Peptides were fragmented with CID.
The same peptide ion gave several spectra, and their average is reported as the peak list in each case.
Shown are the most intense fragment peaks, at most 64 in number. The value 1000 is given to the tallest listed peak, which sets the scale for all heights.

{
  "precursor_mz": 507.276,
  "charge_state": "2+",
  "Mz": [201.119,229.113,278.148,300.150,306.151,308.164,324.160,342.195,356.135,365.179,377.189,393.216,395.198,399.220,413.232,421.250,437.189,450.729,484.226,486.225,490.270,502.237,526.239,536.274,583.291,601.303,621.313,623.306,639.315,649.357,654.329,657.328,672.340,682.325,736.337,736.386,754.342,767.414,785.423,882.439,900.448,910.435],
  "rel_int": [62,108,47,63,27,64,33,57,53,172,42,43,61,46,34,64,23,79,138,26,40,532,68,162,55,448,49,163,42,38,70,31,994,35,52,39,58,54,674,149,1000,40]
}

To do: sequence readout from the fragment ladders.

Precursor at m/z 507.276 and 2+, hence neutral mass 1012.537 Da.

Series: y; read from: C-terminus; start: water plus a proton (19.018):
y2 278.148: +259.130 = possibly C + R, or K + M (order not shown)
y3 365.179: +87.031 = S
y4 502.237: +137.058 = H
y5 601.303: +99.066 = V
y6 672.340: +71.037 = A
y7 785.423: +113.083 = L/I
y8 900.448: +115.025 = D
Step from the last y ion to MH+: 113.10 = L/I

b series (read from the N-terminus; start 1.007, a proton):
b2 229.113: +228.106 = possibly D + L/I, or E + V, or M + P, or N + N (order not shown)
b3 342.195: +113.082 = L/I
b4 413.232: +71.037 = A
b6 649.357: +236.125 = possibly H + V (order not shown)
b7 736.386: +87.029 = S
Subtracting water and the last b ion from MH+: 259.15 = possibly K + M (order not shown)

So far the sequence reads LDLAVHS<259.130>, with masses in place of the unread parts. Any L could be I.

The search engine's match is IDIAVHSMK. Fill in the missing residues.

259.130 Da is MK, whose residues add up to 259.135.
The peptide's calculated mass is 1012.538 Da.

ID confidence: 0.99
Labelled peaks: 201.12 -> a_2, 229.11 -> b_2, 278.15 -> y_2, 300.15 -> int DIA, 306.15 -> int VHS-H2O, 308.16 -> int AVH, 324.16 -> int VHS, 342.20 -> b_3, 356.14 -> int HSM, 365.18 -> y_3, 393.22 -> y_7++, 395.20 -> int AVHS, 399.22 -> int DIAV, 413.23 -> b_4, 421.25 -> int IAVH, 450.73 -> y_8++, 484.23 -> y_4-H2O, 502.24 -> y_4, 583.29 -> y_5-H2O, 601.30 -> y_5, 649.36 -> b_6, 654.33 -> y_6-H2O, 672.34 -> y_6, 736.39 -> b_7, 767.41 -> y_7-H2O, 785.42 -> y_7, 882.44 -> y_8-H2O, 900.45 -> y_8